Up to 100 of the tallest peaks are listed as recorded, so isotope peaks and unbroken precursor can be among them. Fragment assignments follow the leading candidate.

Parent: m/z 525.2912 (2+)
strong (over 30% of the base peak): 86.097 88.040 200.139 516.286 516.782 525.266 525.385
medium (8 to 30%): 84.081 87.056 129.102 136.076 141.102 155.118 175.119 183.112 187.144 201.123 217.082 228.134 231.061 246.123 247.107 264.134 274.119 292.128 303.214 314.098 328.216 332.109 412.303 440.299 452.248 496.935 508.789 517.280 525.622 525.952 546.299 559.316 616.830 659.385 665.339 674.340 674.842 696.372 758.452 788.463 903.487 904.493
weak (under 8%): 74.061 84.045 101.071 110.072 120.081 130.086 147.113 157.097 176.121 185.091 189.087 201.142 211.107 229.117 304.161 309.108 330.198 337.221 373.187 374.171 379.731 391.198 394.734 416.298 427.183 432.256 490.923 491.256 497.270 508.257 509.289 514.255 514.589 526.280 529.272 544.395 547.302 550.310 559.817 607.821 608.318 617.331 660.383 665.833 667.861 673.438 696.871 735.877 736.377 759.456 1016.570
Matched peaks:
mz,ion
84.045,imm. E-18
84.081,imm. K-17
86.097,imm. L/I
87.056,imm. N
101.071,a1
136.076,imm. Y
175.119,y1
176.121,y1 M+1
264.134,a2
274.119,b2-18
292.128,b2
304.161,y2
330.198,y5^2
373.187,b3-18
374.171,b3-17
379.731,y6^2
391.198,b3
432.256,y3
452.248,y7-18^2
516.286,prec-18^2
529.272,y4-17
546.299,y4
547.302,y4 M+1
659.385,y5
660.383,y5 M+1
758.452,y6
759.456,y6 M+1
Best candidate: QYVINKER
Reliability: 99%
PTMs: none
Molecular formula: C46H76N14O14
Theoretical neutral mass: 1048.5665 Da
Protein: CTP synthase 1 (CTPS1, P17812)
Residues: 95-102
Precursor neutral mass: 1048.568 Da
Peptide ends: one end was not made by the enzyme
Residues the ladder does not order: Q1-Y2

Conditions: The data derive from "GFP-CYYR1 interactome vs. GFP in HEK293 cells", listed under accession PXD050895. Biological source: Homo sapiens. Recorded for this sample: strain: HEK293; material: cell lysate; extract: GFP-Trap affinity pull-down. Protease: trypsin. Mass spectrometer Q Exactive HF-X, fragmentation HCD.